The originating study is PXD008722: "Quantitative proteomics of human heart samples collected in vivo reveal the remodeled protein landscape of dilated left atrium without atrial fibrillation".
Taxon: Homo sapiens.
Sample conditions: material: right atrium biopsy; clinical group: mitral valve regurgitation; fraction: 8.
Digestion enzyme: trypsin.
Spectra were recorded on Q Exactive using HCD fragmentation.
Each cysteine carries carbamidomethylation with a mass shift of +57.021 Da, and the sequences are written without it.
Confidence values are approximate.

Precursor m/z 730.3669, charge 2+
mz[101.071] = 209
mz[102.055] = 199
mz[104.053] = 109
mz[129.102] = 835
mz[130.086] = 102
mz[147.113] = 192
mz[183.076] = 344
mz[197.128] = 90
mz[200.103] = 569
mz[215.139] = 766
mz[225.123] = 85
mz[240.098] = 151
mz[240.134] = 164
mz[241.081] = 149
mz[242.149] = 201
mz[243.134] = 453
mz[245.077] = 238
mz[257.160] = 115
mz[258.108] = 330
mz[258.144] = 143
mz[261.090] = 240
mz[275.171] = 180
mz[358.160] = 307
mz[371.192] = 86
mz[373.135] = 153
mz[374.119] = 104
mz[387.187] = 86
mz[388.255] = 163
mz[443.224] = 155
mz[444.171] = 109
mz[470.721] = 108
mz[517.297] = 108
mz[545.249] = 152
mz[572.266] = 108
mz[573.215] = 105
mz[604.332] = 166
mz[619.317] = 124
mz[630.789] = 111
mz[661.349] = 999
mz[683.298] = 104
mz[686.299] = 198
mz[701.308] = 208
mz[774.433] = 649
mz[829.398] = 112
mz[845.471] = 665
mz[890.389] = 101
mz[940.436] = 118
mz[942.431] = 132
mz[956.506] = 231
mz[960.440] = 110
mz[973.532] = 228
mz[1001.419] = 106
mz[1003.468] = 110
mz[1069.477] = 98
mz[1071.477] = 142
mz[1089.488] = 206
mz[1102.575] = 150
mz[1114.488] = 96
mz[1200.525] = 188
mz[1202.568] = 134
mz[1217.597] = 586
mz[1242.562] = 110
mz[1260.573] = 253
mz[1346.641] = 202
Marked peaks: 661.35 -> y6; 129.10 -> y1-18; 215.14 -> a2; 845.47 -> y8; 774.43 -> y7; 1217.60 -> y11; 200.10 -> int QA; 243.13 -> b2; 258.11 -> int EQ; 358.16 -> b3; 245.08 -> int ED; 956.51 -> y9-17; 973.53 -> y9; 101.07 -> Imm-Q; 1346.64 -> y12; 242.15 -> int LQ; 102.06 -> Imm-E; 686.30 -> b6; 147.11 -> y1; 275.17 -> y2; 604.33 -> y5; 388.26 -> y3; 373.14 -> int DEQ; 240.10 -> int EQ-18; 1102.58 -> y10; 258.14 -> y2-17; 257.16 -> y2-18; 444.17 -> int DEQA; 517.30 -> y4; 374.12 -> int EDE; 130.09 -> y1-17; 387.19 -> int LGSQ[Deamidated]; 371.19 -> int Q[Deamidated]LQ; 225.12 -> b2-18
Best match: IEDEQALGSQ[Deamidated]LQK
ID confidence: confident
Chemical formula: C61H102N16O25; Taxon: Homo sapiens; Measured neutral mass: 1458.719 Da